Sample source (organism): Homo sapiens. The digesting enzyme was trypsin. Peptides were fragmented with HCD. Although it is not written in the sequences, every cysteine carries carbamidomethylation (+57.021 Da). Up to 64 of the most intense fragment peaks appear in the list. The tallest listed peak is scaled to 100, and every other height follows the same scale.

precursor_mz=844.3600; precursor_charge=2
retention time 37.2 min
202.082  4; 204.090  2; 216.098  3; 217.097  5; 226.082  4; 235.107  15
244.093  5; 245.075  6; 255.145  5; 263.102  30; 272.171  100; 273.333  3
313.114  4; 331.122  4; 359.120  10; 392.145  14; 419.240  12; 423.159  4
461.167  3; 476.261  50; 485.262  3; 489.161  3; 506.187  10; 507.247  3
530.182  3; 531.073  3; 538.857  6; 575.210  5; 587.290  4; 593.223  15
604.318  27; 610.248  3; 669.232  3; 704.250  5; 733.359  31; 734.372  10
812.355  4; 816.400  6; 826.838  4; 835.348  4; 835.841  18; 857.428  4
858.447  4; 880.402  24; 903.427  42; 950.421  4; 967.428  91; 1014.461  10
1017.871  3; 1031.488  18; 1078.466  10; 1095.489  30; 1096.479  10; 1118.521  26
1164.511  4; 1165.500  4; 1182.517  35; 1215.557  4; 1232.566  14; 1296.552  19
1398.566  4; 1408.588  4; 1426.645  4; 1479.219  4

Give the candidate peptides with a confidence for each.
FDENSQSM[+15.9949]EQGFPR
Match confidence: very high

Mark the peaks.
272.171 -> y2+, 967.428 -> y8+, 476.261 -> y4+, 903.427 -> y8-CH4SO+, 1182.517 -> y10+, 733.359 -> y6+, 1095.489 -> y9+, 263.102 -> b2+, 604.318 -> y5+, 1118.521 -> y10-CH4SO+, 880.402 -> y7+, 1296.552 -> y11+, 835.841 -> p-NH3++, 1031.488 -> y9-CH4SO+, 235.107 -> a2+, 593.223 -> b5+, 1232.566 -> y11-CH4SO+, 392.145 -> b3+, 419.240 -> y3+, 1078.466 -> y9-NH3+, 359.120 -> int. DEN, 506.187 -> b4+, 816.400 -> y7-CH4SO+, 245.075 -> int. DE, 704.250 -> b6-NH3+, 575.210 -> b5-H2O+, 255.145 -> y2-NH3+, 244.093 -> int. EN, 835.348 -> p-H2O++, 587.290 -> y5-NH3+, 1408.588 -> y12-NH3+, 202.082 -> int. NS, 1165.500 -> y10-NH3+, 812.355 -> p-CH4SO++, 1164.511 -> y10-H2O+, 313.114 -> int. ENS-H2O, 331.122 -> int. ENS, 226.082 -> int. EN-H2O, 489.161 -> b4-NH3+, 216.098 -> int. SQ

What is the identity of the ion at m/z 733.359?
m/z 733.359 is y6+: the last 6 residues (EQGFPR), charge 1+.

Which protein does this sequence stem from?
Stromelysin-2 (MMP10, P09238), residues 410 to 423.